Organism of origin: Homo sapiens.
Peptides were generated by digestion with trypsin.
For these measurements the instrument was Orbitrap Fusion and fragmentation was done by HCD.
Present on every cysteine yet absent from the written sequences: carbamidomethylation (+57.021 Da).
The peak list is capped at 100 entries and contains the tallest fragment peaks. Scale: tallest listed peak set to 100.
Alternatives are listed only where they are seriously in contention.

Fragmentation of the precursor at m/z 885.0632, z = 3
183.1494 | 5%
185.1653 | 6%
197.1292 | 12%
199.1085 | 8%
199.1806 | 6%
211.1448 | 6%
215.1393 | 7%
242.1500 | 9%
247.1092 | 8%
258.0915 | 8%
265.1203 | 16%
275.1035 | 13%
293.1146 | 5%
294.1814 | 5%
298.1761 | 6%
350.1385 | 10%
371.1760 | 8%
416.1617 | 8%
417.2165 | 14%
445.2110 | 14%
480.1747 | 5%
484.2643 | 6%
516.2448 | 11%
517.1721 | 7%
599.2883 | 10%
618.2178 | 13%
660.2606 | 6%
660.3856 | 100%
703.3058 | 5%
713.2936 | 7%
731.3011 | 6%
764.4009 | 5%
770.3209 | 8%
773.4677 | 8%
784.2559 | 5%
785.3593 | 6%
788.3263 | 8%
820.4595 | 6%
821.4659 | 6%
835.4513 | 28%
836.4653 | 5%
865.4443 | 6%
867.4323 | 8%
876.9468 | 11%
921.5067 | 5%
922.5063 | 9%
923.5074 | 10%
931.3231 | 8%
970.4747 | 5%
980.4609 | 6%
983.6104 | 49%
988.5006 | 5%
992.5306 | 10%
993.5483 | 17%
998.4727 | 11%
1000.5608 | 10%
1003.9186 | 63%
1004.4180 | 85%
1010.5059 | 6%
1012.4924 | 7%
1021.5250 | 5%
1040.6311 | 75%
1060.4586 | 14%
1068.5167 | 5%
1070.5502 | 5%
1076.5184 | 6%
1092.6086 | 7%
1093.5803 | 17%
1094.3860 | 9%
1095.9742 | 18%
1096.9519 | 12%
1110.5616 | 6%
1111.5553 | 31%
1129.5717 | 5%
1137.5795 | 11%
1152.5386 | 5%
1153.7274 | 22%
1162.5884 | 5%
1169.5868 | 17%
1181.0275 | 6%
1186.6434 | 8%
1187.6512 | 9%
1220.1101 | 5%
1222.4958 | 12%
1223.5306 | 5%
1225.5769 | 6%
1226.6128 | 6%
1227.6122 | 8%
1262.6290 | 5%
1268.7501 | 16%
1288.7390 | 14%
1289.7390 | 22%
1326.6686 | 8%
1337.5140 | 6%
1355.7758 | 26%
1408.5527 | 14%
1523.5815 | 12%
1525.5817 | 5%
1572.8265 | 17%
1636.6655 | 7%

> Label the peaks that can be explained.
[(784.2559, "y5"), (931.3231, "y6 +F"), (1094.3860, "y7 +Y"), (1222.4958, "y8 +K"), (1337.5140, "y9 +D"), (1408.5527, "y10 +A"), (1523.5815, "y11 +D"), (1636.6655, "y12 +L"), (1003.9186, "y15(2+) +PCL"), (1060.4586, "y16(2+) +L"), (1095.9742, "y17(2+) +A"), (1152.5386, "y18(2+) +I"), (1181.0275, "y19(2+) +G"), (293.1146, "b2 +EY"), (350.1385, "b3 +G"), (660.2606, "y9-18(2+)"), (275.1035, "b2-18"), (445.2110, "b4-18"), (516.2448, "b5-18"), (1227.6122, "b11-18"), (265.1203, "a2"), (242.1500, "int. GIA"), (371.1760, "int. LPC"), (484.2643, "int. LPCL"), (599.2883, "int. PCLLD"), (1004.4180, "y15(2+) iso1")]

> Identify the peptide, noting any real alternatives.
{"EYGIALPCLLDADKYFCECCR": "very high"}
Another precursor seems to contribute: TPGCSDLGPLIPQFLR [z=2] - b2 199.1085, b4 416.1617, b6 618.2178, y5 660.3856, b7 731.3011, y6 773.4677, b8 788.3263, y8 983.6104, b10 998.4727, y9 1040.6311, b11 1111.5553, y11 1268.7501, y12 1355.7758, y14 1572.8265